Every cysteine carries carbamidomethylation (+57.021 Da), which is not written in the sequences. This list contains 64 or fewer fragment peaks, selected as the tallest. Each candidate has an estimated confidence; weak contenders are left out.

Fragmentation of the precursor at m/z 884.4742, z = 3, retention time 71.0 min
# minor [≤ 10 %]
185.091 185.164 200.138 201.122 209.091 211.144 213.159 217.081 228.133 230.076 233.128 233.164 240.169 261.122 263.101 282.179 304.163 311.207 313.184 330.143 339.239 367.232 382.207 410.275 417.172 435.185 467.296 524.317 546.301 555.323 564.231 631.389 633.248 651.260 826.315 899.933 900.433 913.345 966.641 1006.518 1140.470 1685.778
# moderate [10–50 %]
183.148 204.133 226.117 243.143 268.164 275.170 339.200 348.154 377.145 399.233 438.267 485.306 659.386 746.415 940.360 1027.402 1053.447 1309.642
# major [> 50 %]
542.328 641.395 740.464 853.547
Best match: NKGVFISPYSSEFDNILVVGPIAGK (prob. 0.99)
Modifications: none
Formula: C123H191N29O36
Theoretical neutral mass: 2650.4007 Da
Precursor mass error: +0.0 ppm
Intensity explained: 83%
Bond coverage: 14 of 24
From protein: Cytochrome f (petA, A0T0C9)
Location: 127-151
Precursor neutral mass: 2650.401 Da
Order not fixed by the main ion series: N1-K2, G3-V4, P8-E12, F13-N15, P21-I22, G24-K25
Fragment matches: 542.328 y(6), 853.547 y(9), 641.395 y(7), 740.464 y(8), 659.386 b(6), 275.170 y(3), 485.306 y(5), 204.133 y(2), 746.415 b(7), 399.233 b(4), 183.148 int. PI-CO, 339.200 int. GPIA, 226.117 b(2)-NH3, 268.164 int. GPI, 1309.642 b(12), 348.154 int. SPY, 243.143 b(2), 377.145 int. FDN, 546.301 b(5), 200.138 int. NI-CO, 201.122 int. IS, 233.128 int. PY-CO, 900.433 b(16)^2 13C, 304.163 int. GVF, 228.133 int. NI, 211.144 int. PI, 213.159 int. LV, 261.122 int. PY, 1685.778 b(15), 367.232 int. VGPI, 282.179 int. PIA, 263.101 int. FD, 185.164 int. LV-CO, 230.076 int. DN, 435.185 int. SPYS, 185.091 int. SP, 899.933 b(16)^2, 330.143 int. SPY-H2O, 631.389 a(6), 382.207 b(4)-NH3, 564.231 int. PYSSE, 217.081 int. SE

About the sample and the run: Organism of origin: Phaeodactylum tricornutum. The sample: material: cells. Proteins were digested with trypsin. Which instrument? Q Exactive Plus.